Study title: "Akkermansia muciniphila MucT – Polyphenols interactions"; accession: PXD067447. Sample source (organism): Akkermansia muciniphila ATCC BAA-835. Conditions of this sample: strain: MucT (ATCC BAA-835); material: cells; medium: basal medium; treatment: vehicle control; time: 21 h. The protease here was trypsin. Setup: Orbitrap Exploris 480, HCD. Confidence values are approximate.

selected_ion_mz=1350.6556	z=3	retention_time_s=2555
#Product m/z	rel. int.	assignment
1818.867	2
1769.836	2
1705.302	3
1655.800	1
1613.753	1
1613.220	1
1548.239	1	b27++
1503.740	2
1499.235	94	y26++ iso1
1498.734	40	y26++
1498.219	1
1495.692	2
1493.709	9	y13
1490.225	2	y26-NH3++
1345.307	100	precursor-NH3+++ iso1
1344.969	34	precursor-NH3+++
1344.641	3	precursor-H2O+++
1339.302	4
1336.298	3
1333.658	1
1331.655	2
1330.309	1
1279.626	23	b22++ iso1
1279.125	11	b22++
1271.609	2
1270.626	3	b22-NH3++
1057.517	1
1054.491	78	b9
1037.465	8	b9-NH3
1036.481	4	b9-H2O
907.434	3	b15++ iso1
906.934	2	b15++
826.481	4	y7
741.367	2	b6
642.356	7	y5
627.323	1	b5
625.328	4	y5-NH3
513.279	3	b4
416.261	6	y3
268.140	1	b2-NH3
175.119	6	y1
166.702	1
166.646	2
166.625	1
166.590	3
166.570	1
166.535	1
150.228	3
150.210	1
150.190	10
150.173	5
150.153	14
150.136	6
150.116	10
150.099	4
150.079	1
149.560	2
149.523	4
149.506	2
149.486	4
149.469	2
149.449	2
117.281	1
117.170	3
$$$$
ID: QRVENNPTDPQTRFELGQALFDCGNYTEAIPELQR
Estimated confidence: 0.90
Chemical formula: C174H269N51O59S; Calculated monoisotopic mass: 4048.9337 Da; Precursor mass error: +2.8 ppm; Explained intensity: 80%; Taxon: Akkermansia muciniphila